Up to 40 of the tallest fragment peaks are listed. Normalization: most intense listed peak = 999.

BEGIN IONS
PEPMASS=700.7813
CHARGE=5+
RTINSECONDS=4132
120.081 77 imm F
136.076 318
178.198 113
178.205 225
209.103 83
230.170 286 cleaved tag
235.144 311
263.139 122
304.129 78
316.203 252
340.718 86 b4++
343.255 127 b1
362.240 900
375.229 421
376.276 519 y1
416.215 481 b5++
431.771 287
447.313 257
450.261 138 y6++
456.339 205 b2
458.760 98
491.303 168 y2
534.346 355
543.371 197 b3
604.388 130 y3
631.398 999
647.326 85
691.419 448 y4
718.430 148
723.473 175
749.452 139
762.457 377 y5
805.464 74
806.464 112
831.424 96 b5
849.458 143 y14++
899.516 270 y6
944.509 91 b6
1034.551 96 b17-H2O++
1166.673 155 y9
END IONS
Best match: [TMT6plex]-LLSHC[Trioxidation]LLVTLASHHPADFTPAVHASLDK[TMT6plex]
Match confidence: 0.90
Modified residues: a TMT 6/10/11-plex tag on the N-terminus, trioxidation on C5 and a TMT 6/10/11-plex tag on K28; Chemical formula: C151[13C]8H253N39[15N]2O45S; Explained intensity: 42%; Backbone bonds with an ion: 14 of 27; Measured neutral mass: 3498.870 Da; Order not shown by the fragments: L7-H14, P15-T19, P20-V22

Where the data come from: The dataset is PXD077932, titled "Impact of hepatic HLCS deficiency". organism=Mus musculus. Experimental condition: run type: fraction series; material: liver; genotype: Hlcs floxed; time: 24 h fasted; tmt mix: eGFP-injected control and iCre-injected Hlcs liver knockout; fraction: 12. The proteins had been digested by trypsin. Mass spectrometer Orbitrap Fusion Lumos, fragmentation HCD.